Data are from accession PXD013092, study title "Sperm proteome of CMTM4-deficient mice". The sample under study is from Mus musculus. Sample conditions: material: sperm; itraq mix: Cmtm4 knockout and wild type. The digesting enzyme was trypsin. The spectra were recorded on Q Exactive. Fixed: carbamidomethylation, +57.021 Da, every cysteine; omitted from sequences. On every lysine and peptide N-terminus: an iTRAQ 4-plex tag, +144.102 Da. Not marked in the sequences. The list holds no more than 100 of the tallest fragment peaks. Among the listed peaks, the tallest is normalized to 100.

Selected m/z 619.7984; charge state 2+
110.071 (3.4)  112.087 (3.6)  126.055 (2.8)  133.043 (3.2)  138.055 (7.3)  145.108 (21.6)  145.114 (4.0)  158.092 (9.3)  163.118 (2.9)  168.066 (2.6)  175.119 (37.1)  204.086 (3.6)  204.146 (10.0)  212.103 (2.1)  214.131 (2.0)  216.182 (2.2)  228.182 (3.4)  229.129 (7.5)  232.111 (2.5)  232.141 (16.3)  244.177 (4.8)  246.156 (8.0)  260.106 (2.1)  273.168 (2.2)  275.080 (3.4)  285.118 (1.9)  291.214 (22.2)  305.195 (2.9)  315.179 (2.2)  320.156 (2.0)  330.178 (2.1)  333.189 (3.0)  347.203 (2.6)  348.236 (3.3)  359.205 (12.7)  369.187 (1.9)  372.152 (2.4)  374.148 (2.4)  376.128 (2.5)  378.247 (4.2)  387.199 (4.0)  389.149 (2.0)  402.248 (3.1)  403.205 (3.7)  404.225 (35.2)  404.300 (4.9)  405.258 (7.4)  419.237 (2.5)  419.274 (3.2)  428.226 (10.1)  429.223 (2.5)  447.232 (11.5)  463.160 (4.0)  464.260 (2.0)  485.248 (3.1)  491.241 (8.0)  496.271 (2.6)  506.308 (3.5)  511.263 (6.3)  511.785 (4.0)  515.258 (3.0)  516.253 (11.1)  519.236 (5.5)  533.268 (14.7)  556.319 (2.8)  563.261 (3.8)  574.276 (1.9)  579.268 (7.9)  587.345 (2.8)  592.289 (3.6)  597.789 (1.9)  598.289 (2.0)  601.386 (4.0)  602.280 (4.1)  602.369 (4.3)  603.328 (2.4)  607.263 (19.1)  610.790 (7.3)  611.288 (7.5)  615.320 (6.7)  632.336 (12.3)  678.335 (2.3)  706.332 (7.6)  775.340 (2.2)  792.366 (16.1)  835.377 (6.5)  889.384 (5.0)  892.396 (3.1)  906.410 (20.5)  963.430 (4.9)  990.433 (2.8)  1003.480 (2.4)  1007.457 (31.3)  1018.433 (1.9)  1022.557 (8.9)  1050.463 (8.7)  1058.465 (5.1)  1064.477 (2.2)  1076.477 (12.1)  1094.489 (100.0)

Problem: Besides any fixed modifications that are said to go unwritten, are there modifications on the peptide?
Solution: No.

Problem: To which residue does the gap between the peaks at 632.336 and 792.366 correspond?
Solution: The distance between the peaks is 160.030, which fits the residue mass of cysteine (C) with carbamidomethylation, 160.031.

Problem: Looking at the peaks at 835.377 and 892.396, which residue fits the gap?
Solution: The residue mass of glycine (G) is 57.021, which matches the gap of 57.019.

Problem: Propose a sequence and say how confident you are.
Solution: STNCVEGTAR
Posterior probability: 0.99

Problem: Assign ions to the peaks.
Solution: y1 175.119, y4 404.225, y9 1007.457, whole tag 145.108, y8 906.410, b4 607.263, b1 232.141, y7 792.366, y5 533.268, y6 632.336, b3 447.232, a1 204.146, y1-NH3 158.092, y2 246.156, a4 579.268, b5 706.332, y2-NH3 229.129, precursor-NH3++ 611.288, precursor-H2O++ 610.790, b6 835.377, y8-NH3 889.384, y4-NH3 387.199, R-NH3 immonium 112.087, int NC 275.080, C(cam) immonium 133.043, b7 892.396, y5-H2O 515.258, b2 333.189, a2 305.195, y9-NH3 990.433, y3 347.203, int CV-CO 232.111, a3 419.237, int TNC 376.128, b3-H2O 429.223, int NCV 374.148, a5 678.335, y7-NH3 775.340, b9 1064.477, b2-H2O 315.179, y3-NH3 330.178, int CV 260.106, int CVE 389.149

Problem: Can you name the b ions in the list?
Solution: b1, b2, b3, b4, b5, b6, b7 and b9.

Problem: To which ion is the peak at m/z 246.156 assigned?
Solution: That peak, m/z 246.156, is y2: the last 2 residues (AR), charge 1+.